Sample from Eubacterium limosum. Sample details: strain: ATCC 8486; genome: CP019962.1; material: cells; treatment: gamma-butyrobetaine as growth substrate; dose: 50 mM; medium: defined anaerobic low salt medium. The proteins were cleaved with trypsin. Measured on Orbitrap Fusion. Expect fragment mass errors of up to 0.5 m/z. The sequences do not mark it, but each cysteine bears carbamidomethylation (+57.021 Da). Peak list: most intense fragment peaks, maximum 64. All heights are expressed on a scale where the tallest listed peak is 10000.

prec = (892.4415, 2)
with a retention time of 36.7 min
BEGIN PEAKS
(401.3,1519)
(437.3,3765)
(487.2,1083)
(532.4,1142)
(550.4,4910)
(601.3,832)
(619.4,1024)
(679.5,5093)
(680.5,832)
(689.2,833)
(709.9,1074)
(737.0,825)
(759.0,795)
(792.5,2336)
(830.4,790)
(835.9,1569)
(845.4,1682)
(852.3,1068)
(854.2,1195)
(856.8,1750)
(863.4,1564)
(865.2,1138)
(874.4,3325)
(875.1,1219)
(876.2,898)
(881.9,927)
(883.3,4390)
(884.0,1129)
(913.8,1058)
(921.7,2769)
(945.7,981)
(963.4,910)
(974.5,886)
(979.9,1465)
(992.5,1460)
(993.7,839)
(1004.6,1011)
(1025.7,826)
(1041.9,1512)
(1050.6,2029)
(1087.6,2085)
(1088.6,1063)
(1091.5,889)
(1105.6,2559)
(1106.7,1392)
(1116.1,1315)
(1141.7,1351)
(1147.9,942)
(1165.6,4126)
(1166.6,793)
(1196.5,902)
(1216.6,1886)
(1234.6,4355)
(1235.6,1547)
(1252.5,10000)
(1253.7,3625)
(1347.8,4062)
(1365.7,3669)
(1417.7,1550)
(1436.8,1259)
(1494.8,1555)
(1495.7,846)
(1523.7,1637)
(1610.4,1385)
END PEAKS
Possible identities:
- FLSALSDEELEIFDR - secure
Modified residues: none | Formula: C80H122N18O28 | Precursor mass error: +0.5 ppm | Intensity explained: 68% | Bonds covered: 12 of 14 | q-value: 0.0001 | Protein match: HTH marR-type domain-containing protein (B2M23_17925, A0AAC9QWD1) | Species: Eubacterium limosum | Order not shown by the fragments: F1-L2, D14-R15
Annotation: 1252.5 is y10, 679.5 is y5, 550.4 is y4, 883.3 is p-H2O^2, 1234.6 is b11, 1165.6 is y9, 1347.8 is b12, 437.3 is y3, 1365.7 is y11, 1253.7 is y10 M+1, 921.7 is y7, 1105.6 is b10, 792.5 is y6, 1087.6 is b10-H2O, 1050.6 is y8, 1216.6 is b11-H2O, 845.4 is b8-H2O, 1523.7 is y13, 863.4 is b8, 1494.8 is b13, 401.3 is b4-H2O, 992.5 is b9, 1106.7 is b10 M+1, 1436.8 is y12, 532.4 is b5, 1088.6 is b10-H2O M+1, 619.4 is b6, 974.5 is b9-H2O, 1495.7 is b13 M+1, 601.3 is b6-H2O, 680.5 is y5 M+1, 1166.6 is y9 M+1